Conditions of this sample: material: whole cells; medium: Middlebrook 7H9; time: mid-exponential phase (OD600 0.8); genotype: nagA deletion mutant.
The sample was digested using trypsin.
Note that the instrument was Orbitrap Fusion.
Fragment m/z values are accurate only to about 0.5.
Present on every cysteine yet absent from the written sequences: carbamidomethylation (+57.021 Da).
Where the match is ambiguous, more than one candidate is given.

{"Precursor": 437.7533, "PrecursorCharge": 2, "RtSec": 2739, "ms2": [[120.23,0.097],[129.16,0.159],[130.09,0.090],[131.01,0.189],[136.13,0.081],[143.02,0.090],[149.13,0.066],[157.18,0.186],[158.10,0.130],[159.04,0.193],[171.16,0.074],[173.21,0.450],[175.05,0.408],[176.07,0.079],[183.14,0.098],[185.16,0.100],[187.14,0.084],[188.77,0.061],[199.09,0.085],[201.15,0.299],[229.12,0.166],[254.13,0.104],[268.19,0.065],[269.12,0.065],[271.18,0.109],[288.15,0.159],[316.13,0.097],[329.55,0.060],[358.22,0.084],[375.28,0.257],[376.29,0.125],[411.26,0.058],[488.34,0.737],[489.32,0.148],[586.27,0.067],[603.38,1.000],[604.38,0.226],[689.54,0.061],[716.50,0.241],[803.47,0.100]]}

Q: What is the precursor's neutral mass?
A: Neutral mass = 2 × (m/z − 1.00728) = 873.492 Da.

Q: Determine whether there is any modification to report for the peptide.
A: No, none.

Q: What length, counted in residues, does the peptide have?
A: Peptide length = 8 residues.

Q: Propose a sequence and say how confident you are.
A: ASIDISIR (firm, 99%)

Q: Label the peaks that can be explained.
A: [(603.38, "y5"), (488.34, "y4"), (175.05, "y1"), (375.28, "y3"), (716.50, "y6"), (604.38, "y5 iso1"), (159.04, "b2"), (131.01, "a2"), (157.18, "y1-H2O"), (288.15, "y2"), (489.32, "y4 iso1"), (271.18, "y2-NH3"), (254.13, "b3-H2O"), (803.47, "y7"), (358.22, "y3-NH3"), (586.27, "y5-NH3")]

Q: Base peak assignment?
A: The ion observed at m/z 603.38 is y5. It represents the last 5 residues (DISIR), charge 1+.

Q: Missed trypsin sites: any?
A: No missed cleavages.

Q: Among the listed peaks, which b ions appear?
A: b2.

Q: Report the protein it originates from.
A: Protein glcG (MSMEI_1507, I7F8U3), residues 50 to 57.